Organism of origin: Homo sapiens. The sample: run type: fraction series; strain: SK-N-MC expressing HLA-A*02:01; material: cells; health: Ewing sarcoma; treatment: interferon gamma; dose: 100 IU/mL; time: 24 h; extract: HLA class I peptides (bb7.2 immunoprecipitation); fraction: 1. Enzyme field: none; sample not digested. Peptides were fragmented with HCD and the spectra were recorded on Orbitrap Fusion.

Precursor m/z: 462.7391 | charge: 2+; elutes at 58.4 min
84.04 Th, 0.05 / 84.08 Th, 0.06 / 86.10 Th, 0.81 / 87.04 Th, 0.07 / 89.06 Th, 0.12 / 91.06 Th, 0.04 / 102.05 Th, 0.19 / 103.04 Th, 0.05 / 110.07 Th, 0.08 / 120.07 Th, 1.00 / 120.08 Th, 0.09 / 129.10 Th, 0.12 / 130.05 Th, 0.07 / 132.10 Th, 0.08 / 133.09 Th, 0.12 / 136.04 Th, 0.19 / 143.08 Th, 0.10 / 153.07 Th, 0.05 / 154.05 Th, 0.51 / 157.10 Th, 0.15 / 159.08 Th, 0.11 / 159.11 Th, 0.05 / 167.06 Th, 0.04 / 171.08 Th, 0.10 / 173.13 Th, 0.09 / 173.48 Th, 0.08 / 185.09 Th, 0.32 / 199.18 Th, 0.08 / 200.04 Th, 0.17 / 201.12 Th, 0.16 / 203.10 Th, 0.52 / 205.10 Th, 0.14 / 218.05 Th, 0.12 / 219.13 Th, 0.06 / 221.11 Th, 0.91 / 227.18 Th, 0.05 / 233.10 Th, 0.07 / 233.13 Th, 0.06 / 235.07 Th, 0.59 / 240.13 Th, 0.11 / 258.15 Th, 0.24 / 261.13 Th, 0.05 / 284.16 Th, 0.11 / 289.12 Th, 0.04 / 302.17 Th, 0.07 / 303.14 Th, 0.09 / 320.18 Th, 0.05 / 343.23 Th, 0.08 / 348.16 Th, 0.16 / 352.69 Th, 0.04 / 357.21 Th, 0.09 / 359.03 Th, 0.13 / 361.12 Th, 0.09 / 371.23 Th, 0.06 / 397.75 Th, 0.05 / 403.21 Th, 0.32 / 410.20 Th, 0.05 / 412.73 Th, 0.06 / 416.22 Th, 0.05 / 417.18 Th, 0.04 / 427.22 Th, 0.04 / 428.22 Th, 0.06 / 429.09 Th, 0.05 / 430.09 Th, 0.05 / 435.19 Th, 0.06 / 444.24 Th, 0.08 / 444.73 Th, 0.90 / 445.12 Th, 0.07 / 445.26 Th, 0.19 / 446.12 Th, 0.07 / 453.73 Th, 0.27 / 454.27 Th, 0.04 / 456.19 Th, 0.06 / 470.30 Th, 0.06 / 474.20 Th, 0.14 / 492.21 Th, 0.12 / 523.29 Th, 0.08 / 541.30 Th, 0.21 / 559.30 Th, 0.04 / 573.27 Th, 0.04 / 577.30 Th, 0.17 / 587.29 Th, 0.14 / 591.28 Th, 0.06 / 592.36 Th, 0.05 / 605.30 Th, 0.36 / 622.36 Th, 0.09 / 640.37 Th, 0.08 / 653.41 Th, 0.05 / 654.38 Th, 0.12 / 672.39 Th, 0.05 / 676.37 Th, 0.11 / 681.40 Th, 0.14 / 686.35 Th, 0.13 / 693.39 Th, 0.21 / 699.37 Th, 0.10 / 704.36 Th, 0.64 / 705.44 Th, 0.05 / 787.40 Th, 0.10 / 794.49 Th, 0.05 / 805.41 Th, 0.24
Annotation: 86.10 = imm. L/I; 102.05 = y1-H2O; 120.07 = y1; 171.08 = b2-CH4SO; 173.13 = internal IS-CO; 201.12 = internal IS; 203.10 = y2-H2O; 221.11 = y2; 233.13 = internal M(+15.99)I-CO; 235.07 = b2; 240.13 = internal ISG-H2O; 258.15 = internal ISG; 261.13 = internal M(+15.99)I; 284.16 = b3-CH4SO; 302.17 = y3-H2O; 320.18 = y3; 348.16 = b3; 357.21 = internal SGLV; 371.23 = internal ISGL; 417.18 = b4-H2O; 428.22 = b5-CH4SO; 435.19 = b4; 453.73 = precursor-H2O++; 474.20 = b5-H2O; 492.21 = b5; 541.30 = b6-CH4SO; 577.30 = a6; 587.29 = b6-H2O; 605.30 = b6; 640.37 = b7-CH4SO; 672.39 = y7-H2O; 676.37 = a7; 686.35 = b7-H2O; 704.36 = b7; 787.40 = b8-H2O; 805.41 = b8
ID: SM(+15.99)ISGLVTT
ID confidence: 99%
Molecular formula: C38H69N9O15S
Calculated monoisotopic mass: 923.4634 Da
Intensity explained: 54%
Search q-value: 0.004
From protein: Mitochondrial 2-oxoglutarate/malate carrier protein (SLC25A11, Q02978)
Location: 226-234
Observed mass: 923.464 Da
Residues whose order the peaks leave open: S1-M2